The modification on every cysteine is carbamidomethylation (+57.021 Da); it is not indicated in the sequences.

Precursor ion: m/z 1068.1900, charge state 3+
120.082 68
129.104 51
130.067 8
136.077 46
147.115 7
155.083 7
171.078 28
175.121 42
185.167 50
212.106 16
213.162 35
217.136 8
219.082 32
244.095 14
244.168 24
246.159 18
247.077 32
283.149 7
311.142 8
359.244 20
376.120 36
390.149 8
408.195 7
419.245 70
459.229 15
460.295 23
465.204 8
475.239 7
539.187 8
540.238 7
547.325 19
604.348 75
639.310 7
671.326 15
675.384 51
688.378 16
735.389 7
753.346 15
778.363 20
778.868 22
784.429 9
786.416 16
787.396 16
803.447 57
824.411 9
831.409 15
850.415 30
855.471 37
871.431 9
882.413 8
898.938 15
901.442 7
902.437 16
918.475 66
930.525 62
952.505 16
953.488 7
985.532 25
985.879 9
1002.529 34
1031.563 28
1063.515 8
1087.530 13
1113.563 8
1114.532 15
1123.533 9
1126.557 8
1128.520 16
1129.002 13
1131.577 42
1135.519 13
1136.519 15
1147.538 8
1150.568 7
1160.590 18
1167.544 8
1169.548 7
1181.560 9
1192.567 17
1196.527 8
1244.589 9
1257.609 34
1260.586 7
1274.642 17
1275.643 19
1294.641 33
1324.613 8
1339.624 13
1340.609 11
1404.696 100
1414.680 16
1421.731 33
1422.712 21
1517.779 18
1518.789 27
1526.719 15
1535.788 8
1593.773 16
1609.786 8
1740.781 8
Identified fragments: 175.121 is y1 +R, 246.159 is y2 +A, 359.244 is y3 +L, 460.295 is y4 +T, 547.325 is y5 +S, 604.348 is y6 +G, 675.384 is y7 +A, 803.447 is y8 +Q, 918.475 is y9 +D, 1031.563 is y10 +L, 1160.590 is y11 +E, 1275.643 is y12 +N(+0.98), 1422.712 is y13 +F, 1535.788 is y14 +I, 213.162 is b2 +IV, 784.429 is b7, 855.471 is b8 +A, 1002.529 is b9 +F, 1131.577 is b10 +E, 1294.641 is b11 +Y, 786.416 is y8-NH3, 901.442 is y9-NH3, 1257.609 is y12-H2O, 1404.696 is y13-H2O, 1517.779 is y14-H2O, 639.310 is b6-NH3, 1113.563 is b10-H2O, 185.167 is a2, 244.095 is DQ internal, 120.082 is immonium F, 136.077 is immonium Y, 1518.789 is y14-H2O isotope
Peptide: IVEEANKAFEYNMQIFN(+0.98)ELDQAGSTLAR 60%; or IVEEANKAFEYN(+0.98)MQIFNELDQAGSTLAR 20%; or IVEEANKAFEYNMQ(+0.98)IFNELDQAGSTLAR 15%
The site of the modification is ambiguous.
Observed mass: 3201.548 Da

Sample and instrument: The sample is from Homo sapiens. Digestion enzyme: trypsin. Acquired with HCD fragmentation.